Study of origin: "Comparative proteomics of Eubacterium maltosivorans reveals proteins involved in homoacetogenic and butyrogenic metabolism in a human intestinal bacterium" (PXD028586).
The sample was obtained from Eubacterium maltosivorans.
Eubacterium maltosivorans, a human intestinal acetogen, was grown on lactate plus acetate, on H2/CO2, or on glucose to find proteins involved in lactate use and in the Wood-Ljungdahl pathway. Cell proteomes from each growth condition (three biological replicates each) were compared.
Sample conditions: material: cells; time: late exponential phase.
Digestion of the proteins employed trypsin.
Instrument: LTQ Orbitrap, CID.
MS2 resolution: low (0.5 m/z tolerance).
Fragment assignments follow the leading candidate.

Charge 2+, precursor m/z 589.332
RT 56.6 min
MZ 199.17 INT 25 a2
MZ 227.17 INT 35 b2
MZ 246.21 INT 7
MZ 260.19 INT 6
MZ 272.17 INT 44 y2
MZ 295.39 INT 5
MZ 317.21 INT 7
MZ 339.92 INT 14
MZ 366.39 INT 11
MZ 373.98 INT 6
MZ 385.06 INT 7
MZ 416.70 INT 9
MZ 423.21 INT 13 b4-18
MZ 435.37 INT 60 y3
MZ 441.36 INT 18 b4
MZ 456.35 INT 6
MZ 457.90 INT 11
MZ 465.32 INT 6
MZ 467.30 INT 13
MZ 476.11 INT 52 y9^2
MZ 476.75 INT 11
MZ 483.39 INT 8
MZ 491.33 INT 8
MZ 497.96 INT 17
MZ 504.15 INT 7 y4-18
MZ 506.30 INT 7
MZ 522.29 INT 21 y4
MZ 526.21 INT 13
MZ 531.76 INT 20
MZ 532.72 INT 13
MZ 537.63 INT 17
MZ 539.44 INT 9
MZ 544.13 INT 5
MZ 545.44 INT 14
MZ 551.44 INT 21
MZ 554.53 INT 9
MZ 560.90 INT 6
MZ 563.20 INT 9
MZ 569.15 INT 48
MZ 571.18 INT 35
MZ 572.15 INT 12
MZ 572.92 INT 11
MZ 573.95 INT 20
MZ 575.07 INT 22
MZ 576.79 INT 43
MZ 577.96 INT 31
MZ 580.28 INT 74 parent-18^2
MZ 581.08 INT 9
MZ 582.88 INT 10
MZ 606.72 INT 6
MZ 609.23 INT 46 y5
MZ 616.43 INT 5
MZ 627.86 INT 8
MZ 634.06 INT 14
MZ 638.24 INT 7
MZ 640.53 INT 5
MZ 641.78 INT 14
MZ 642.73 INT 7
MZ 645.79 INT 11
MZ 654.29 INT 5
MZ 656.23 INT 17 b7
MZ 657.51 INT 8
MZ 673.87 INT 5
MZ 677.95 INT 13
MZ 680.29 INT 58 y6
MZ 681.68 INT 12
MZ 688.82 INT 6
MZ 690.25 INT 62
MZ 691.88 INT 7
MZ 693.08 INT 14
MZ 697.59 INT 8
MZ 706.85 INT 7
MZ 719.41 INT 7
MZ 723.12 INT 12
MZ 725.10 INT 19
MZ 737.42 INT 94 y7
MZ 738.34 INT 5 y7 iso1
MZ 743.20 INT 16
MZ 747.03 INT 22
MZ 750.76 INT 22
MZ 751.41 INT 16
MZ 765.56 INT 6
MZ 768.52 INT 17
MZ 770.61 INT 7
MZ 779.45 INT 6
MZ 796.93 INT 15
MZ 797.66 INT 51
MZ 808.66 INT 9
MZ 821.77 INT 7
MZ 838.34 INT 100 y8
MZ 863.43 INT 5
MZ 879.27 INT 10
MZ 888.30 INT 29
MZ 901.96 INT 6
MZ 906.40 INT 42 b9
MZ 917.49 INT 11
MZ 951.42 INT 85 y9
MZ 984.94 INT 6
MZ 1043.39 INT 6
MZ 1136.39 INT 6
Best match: LLITGASSYPR
Match probability: 99%
Runners-up: nothing close
Molecular formula: C53H88N14O16; Monoisotopic mass: 1176.6503 Da; Organism: Eubacterium maltosivorans; Order not shown by the fragments: P10-R11